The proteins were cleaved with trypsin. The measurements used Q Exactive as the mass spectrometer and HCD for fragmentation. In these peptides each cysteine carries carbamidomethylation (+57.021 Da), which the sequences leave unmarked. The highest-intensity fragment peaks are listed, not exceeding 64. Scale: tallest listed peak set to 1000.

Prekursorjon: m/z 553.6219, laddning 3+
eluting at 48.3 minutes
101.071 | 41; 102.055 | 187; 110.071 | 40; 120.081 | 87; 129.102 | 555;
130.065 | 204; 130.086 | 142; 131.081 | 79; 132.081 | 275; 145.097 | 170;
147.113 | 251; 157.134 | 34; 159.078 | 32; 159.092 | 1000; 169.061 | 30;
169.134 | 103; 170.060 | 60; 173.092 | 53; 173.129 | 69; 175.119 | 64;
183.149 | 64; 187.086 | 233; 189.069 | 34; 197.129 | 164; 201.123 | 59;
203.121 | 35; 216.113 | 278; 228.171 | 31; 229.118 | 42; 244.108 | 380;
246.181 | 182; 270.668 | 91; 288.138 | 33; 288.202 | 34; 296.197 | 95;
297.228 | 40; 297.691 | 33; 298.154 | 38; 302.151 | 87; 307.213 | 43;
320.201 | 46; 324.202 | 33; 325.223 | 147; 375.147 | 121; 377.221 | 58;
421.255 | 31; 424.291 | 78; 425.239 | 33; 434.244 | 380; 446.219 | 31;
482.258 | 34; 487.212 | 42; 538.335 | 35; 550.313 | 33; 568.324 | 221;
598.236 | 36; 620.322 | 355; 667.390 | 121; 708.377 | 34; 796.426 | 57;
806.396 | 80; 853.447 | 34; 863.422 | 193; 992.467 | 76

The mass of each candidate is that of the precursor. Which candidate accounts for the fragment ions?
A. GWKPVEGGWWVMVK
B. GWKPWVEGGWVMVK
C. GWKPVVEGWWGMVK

Candidate C, GWKPVVEGWWGMVK. Matched b and y fragment ions: 6 for A, 5 for B and 13 for C.

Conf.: very high, 99%
Annotation:
ion	m/z
immonium E	102.055
y1-H2O	129.102
y1-NH3	130.086
y1	147.113
immonium W	159.092
internal PV-CO	169.134
internal GM	189.069
internal PV	197.129
internal VE-CO	201.123
a2	216.113
y2-H2O	228.171
internal VE	229.118
b2	244.108
y2	246.181
internal GMV	288.138
internal PVV	296.197
y5-NH3^2	302.151
internal KPV	325.223
internal WGM	375.147
y3	377.221
internal KPVV	424.291
internal PVVE	425.239
y4	434.244
internal PVVEG	482.258
internal GWWG	487.212
b5-H2O	550.313
b5	568.324
y5	620.322
b6	667.390
y12^2	708.377
b7	796.426
y6	806.396
y7	863.422
y8	992.467